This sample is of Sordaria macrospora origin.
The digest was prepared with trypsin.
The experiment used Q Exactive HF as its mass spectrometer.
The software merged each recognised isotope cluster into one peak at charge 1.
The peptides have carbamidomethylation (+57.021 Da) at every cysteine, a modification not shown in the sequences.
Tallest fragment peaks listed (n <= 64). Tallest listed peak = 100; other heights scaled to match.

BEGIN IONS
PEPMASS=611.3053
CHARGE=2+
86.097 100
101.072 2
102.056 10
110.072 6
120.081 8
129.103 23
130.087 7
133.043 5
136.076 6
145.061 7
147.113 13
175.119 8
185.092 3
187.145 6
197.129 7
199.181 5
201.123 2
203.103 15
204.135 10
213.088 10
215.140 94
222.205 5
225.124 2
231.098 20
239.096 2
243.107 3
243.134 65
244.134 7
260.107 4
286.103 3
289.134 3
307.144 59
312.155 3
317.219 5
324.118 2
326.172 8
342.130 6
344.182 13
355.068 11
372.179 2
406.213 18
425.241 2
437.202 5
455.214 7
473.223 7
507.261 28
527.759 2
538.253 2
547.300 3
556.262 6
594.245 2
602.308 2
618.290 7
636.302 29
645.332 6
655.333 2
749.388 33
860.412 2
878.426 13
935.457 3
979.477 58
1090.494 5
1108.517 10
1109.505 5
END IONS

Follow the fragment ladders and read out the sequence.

From precursor m/z 611.3053 and charge 2+, the neutral mass comes to 1220.596 Da.

y ions read from the C-terminal end; the starting point is water plus a proton (19.018):
y1 147.113: +128.095 = K
y2 307.144: +160.031 = C(+57.02)
y3 406.213: +99.069 = V
y4 507.261: +101.048 = T
y5 636.302: +129.041 = E
y6 749.388: +113.086 = L/I
y7 878.426: +129.038 = E
y8 979.477: +101.051 = T
y9 1108.517: +129.040 = E
Last y ion to MH+: 113.09 = L/I

b series from the N-terminal end, starting value H+ (1.007):
b2 243.134: +242.127 = perhaps E + L/I, or K + N (order unknown)
b3 344.182: +101.048 = T
b4 473.223: +129.041 = E

The peptide IETELETVCK is the match, with a theoretical mass of 1220.596 Da. The steps do not tell L from I, so the letters chosen there are not shown by the ladders.

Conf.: 0.99
Fragment ions: 86.097 imm. L/I | 215.140 a2 | 243.134 b2 | 307.144 y2 | 979.477 y8 | 749.388 y6 | 636.302 y5 | 507.261 y4 | 129.103 y1-H2O | 231.098 internal ET | 406.213 y3 | 203.103 internal ET-CO | 344.182 b3 | 878.426 y7 | 147.113 y1 | 213.088 internal ET-H2O | 102.056 imm. E | 1108.517 y9 | 326.172 b3-H2O | 473.223 b4 | 130.087 y1-NH3 | 455.214 b4-H2O | 618.290 y5-H2O | 133.043 imm. C(cam) | 260.107 internal VC | 289.134 y2-H2O | 225.124 b2-H2O | 372.179 internal ELE | 201.123 internal TV | 860.412 y7-H2O